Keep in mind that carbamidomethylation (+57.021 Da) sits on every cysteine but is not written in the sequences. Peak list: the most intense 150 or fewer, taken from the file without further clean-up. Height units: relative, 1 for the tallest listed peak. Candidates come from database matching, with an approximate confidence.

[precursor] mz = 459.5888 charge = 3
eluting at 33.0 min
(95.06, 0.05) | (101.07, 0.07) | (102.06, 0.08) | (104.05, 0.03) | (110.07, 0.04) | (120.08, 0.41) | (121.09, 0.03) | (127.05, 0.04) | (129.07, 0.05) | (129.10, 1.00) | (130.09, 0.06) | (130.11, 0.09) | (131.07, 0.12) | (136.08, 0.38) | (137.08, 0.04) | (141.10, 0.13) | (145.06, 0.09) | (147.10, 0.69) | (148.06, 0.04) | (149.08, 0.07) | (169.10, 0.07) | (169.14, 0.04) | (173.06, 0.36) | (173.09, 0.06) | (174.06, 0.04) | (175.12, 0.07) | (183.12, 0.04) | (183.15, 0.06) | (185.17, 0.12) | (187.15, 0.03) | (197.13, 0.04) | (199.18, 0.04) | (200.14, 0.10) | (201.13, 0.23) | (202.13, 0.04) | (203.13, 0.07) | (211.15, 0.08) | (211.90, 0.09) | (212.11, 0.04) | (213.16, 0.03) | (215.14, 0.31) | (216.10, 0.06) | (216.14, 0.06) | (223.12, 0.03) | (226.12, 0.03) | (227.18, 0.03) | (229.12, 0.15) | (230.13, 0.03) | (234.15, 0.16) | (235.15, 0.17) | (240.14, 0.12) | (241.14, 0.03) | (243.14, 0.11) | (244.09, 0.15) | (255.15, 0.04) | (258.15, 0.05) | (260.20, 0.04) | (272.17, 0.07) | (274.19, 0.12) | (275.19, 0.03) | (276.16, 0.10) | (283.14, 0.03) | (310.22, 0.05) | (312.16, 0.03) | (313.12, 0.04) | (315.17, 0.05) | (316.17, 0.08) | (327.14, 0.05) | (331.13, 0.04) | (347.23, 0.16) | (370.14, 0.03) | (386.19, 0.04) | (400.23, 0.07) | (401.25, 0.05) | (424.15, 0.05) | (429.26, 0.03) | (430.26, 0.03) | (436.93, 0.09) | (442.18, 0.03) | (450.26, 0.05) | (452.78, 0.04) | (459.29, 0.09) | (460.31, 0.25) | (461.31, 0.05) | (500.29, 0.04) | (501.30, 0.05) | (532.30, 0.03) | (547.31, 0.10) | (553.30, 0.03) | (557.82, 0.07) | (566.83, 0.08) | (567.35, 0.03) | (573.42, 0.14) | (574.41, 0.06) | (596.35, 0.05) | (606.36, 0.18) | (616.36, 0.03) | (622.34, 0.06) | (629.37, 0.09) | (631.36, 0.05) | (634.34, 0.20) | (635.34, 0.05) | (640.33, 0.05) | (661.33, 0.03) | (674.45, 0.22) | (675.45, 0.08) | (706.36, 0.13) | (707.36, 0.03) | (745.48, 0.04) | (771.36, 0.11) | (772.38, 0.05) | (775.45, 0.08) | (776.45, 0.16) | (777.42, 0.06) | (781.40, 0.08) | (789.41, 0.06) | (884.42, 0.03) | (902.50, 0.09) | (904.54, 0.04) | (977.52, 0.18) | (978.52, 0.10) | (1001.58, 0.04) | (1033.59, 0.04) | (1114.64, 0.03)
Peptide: VGDKPVFSFQPR
Match confidence: 85%
Modified residues: none | Chemical formula: C64H97N17O17 | Precursor error: +14.3 ppm | Share of listed intensity explained: 23% | Backbone bonds with an ion: 6 of 11 | Organism: Homo sapiens | Precursor neutral mass: 1375.745 Da | Residues the ladder does not order: V1-V6
Peak labels:
129.10 a2
120.08 Imm-F
634.34 y5
977.52 b9
240.14 b5-H2O²⁺
978.52 b9 M+1
547.31 y4
130.11 a2 M+1
272.17 y2
175.12 y1
400.23 y3
101.07 Imm-Q
596.35 b6
635.34 y5 M+1
255.15 y2-NH3
121.09 Imm-F M+1

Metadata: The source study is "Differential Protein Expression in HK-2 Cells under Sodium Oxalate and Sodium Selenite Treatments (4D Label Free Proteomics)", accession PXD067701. The specimen is from Homo sapiens. Protease: trypsin. Instrument used: Q Exactive. Fragmentation used: HCD.